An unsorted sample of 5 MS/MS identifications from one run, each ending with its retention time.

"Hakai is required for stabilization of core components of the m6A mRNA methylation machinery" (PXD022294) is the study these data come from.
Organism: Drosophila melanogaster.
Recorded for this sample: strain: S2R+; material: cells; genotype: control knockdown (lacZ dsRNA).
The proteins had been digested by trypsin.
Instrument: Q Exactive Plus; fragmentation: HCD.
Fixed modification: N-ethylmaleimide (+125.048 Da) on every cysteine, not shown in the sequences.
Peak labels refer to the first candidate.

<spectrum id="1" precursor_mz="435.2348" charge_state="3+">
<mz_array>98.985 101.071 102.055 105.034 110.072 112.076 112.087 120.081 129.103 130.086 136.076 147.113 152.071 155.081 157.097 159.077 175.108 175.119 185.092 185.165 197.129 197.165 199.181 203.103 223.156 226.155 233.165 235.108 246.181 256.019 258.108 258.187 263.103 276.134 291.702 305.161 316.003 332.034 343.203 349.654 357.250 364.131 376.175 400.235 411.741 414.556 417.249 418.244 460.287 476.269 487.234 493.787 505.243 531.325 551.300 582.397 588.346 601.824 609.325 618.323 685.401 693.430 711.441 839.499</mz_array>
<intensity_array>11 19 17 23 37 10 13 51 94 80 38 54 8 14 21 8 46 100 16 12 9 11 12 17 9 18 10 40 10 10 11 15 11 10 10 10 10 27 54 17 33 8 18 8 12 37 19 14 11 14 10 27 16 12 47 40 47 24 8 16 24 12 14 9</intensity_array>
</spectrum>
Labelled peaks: y1 +K 147.113, y3 +PL 357.250, y5 +PK 582.397, y5^2 291.702, y6 +E 711.441, y7 +Q 839.499, y8^2 +F 493.787, y9^2 +D 551.300, y10^2 +T 601.824, b2 +TT 203.103, y1-18 129.103, y1-17 130.086, y6-18 693.430, y7-17^2 411.741, b2-18 185.092, a2 175.108, Imm-Q 101.071, Imm-E 102.055, Imm-F 120.081
Interpretation: TTDFQEPKPLK [0.99]
Retention time: 73.4 min

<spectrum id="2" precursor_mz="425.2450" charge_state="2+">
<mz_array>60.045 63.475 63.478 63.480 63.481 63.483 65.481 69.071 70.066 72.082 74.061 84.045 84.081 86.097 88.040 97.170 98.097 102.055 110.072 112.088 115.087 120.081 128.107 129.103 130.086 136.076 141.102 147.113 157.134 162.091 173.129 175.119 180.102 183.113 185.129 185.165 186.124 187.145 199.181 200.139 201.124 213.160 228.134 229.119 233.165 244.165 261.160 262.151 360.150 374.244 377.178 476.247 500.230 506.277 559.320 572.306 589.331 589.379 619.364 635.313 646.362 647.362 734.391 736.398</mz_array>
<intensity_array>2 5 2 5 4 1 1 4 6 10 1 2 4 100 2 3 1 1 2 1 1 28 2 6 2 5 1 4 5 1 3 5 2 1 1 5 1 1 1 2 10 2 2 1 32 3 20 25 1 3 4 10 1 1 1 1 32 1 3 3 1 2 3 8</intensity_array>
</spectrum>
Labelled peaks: y1 +R 175.119, y2 +S 262.151, y3 +D 377.178, y4 +V 476.247, y5 +L 589.331, y6 +F 736.398, b2 +IF 261.160, b3 +L 374.244, y3-17 360.150, y5-17 572.306, a2 233.165, internal LV-28 185.165, internal LV 213.160, Imm-S 60.045, Imm-V 72.082, Imm-L/I 86.097, Imm-D 88.040, Imm-R-17 112.088, Imm-F 120.081
Interpretation: IFLVDSR [0.99]
Retention time: 107.2 min

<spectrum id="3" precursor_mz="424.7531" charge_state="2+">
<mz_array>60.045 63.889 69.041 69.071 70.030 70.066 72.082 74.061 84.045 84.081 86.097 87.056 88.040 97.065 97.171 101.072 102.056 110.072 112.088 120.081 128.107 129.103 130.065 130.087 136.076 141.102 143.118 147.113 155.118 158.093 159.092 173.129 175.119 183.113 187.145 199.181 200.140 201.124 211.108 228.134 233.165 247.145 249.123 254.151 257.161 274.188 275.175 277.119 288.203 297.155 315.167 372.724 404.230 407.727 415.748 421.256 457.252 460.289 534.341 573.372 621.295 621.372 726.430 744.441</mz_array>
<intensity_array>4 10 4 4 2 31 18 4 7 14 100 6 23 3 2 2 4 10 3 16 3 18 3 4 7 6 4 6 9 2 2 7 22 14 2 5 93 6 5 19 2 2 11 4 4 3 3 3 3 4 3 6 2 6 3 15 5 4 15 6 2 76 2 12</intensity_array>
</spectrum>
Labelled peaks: y1 +R 175.119, y2 +V 274.188, y3 +F 421.256, y4 +I 534.341, y5 +S 621.372, b2 +NL 228.134, b3 +S 315.167, y1-17 158.093, y2-17 257.161, y3-17 404.230, b2-17 211.108, b3-18 297.155, a1 87.056, a2 200.140, prec-18^2 415.748, internal LS-28 173.129, internal LS-18 183.113, internal LS 201.124, internal FV 247.145, Imm-S 60.045, Imm-V 72.082, Imm-L/I 86.097, Imm-R-17 112.088, Imm-F 120.081
Interpretation: NLSIFVR [0.99]
Retention time: 123.5 min

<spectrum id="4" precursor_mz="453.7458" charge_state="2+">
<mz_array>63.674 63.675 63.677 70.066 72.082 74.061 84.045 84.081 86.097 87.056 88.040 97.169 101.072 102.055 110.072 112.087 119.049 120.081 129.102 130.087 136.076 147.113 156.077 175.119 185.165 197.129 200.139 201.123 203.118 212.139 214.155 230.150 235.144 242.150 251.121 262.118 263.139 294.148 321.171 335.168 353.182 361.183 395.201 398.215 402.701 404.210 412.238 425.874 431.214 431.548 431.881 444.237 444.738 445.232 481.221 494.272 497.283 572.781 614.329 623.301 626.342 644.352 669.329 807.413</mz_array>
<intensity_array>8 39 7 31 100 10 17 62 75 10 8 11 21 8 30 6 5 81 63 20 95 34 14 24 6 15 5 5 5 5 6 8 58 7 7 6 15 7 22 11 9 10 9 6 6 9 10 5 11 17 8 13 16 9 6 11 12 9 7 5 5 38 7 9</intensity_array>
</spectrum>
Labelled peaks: y1 +K 147.113, y3 +NH 398.215, y4 +V 497.283, y5 +F 644.352, y6 +Y 807.413, y6^2 404.210, b2 +VY 263.139, y1-18 129.102, y1-17 130.087, a2 235.144, prec-18^2 444.738, prec-17^2 445.232, Imm-V 72.082, Imm-K-17 84.081, Imm-N 87.056, Imm-H 110.072, Imm-F 120.081, Imm-Y 136.076
Interpretation: VYFVNHK [0.99]
Retention time: 47.8 min

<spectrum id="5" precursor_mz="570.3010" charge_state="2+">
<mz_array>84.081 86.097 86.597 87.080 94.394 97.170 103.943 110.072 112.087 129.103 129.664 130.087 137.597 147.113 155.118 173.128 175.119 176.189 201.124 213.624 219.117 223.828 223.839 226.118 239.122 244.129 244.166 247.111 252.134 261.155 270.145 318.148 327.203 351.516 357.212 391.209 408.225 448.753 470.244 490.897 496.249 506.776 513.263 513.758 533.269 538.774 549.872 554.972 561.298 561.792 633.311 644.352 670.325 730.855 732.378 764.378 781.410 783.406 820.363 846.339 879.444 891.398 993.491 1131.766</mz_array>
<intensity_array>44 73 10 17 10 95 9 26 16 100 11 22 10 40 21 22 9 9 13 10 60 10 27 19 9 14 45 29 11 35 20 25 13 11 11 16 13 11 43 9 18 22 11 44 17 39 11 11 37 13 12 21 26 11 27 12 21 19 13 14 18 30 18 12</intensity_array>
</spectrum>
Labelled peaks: y1 +K 147.113, y2 +N 261.155, y3 +F 408.225, y5 +HV 644.352, y6 +H 781.410, y6^2 391.209, y8^2 +SA 470.244, y9^2 +S 513.758, b2 +LS 201.124, b5 +SAH 496.249, b6 +H 633.311, b7 +V 732.378, b8 +F 879.444, b9 +N 993.491, y1-18 129.103, y1-17 130.087, y2-17 244.129, y6-17 764.378, b3-18 270.145, a2 173.128, prec-18^2 561.298, prec-17^2 561.792, Imm-K-17 84.081, Imm-L/I 86.097, Imm-H 110.072
Interpretation: LSSAHHVFNK [0.99]
Retention time: 25.6 min